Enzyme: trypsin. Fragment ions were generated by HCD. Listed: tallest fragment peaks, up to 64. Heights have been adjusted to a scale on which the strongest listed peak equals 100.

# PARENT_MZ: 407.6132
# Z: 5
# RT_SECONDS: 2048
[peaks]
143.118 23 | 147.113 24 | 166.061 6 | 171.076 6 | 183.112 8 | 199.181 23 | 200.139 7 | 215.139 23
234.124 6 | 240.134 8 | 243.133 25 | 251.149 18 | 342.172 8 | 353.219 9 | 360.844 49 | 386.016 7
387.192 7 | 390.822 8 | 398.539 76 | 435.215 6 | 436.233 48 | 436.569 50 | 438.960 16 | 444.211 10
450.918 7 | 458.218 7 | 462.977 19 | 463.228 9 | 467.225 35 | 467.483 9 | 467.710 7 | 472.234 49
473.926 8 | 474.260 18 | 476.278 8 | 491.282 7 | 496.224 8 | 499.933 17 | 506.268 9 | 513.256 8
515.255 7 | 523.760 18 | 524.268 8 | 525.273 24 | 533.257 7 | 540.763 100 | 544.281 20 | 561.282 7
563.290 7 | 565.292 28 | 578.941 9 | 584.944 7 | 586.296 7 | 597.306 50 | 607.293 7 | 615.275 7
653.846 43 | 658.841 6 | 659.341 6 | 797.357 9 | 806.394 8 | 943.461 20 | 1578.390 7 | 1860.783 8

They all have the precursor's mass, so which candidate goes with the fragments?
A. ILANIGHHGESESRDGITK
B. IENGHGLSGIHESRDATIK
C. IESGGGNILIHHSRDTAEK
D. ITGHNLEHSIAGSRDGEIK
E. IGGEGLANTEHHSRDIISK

Option C. How many b and y ions does each candidate match? 3 for A, 2 for B, 16 for C, 4 for D and 1 for E.

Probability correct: 99%
Peak assignments:
  147.11 y1
  215.14 a2
  243.13 b2
  251.15 int IH
  360.84 y9³⁺
  387.19 b4
  398.54 y10³⁺
  436.23 y11³⁺
  436.57 y11³⁺ isotope
  444.21 b5
  463.23 y8-H2O²⁺
  472.23 y8²⁺
  473.93 y12³⁺
  496.22 int HSRD
  540.76 y9²⁺
  563.29 b16³⁺
  597.31 y10²⁺
  615.28 b7
  653.85 y11²⁺
  806.39 y7
  943.46 y8